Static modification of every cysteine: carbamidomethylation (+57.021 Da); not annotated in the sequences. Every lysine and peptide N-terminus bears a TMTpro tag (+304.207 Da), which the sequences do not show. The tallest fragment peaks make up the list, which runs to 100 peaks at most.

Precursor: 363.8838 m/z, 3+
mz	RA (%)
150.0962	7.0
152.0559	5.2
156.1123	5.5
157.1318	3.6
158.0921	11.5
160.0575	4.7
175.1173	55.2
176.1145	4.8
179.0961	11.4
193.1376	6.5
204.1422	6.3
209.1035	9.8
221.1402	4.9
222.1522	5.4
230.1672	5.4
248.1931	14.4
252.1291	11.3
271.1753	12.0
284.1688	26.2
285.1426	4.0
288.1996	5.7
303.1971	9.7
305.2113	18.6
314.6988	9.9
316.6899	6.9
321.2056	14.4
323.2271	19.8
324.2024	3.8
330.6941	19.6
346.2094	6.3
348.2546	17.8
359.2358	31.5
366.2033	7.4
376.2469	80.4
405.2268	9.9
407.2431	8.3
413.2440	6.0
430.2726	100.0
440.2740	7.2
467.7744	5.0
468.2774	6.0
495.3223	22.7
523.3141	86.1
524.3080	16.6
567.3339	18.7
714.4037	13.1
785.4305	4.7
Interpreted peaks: y1 +R (175.1173) | y2 +L (288.1996) | y3 +A (359.2358) | y4 +A (430.2726) | y5 +H (567.3339) | y5++ (284.1688) | y6 +F (714.4037) | b1 +A (376.2469) | b2 +F (523.3141) | b3++ +H (330.6941) | b4++ +A (366.2033) | y1-NH3 (158.0921) | y2-NH3 (271.1753) | y4-NH3 (413.2440) | a1 (348.2546) | a2 (495.3223) | intact tag (305.2113)
Shortlist:
* AFHAALR (confident)
Mods: only the fixed ones
Calculated mass: 1088.6416 Da
Error: -11.0 ppm
Explained intensity: 69%
Bond coverage: 6 of 6
Order not fixed by the main ion series: none

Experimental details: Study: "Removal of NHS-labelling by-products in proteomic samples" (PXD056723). The study's record names Homo sapiens and Bos taurus. Sample details: strain: Expi293; material: cell line tryptic peptides; treatment: Tris quench. Enzyme: trypsin. These are HCD spectra acquired on Orbitrap Ascend.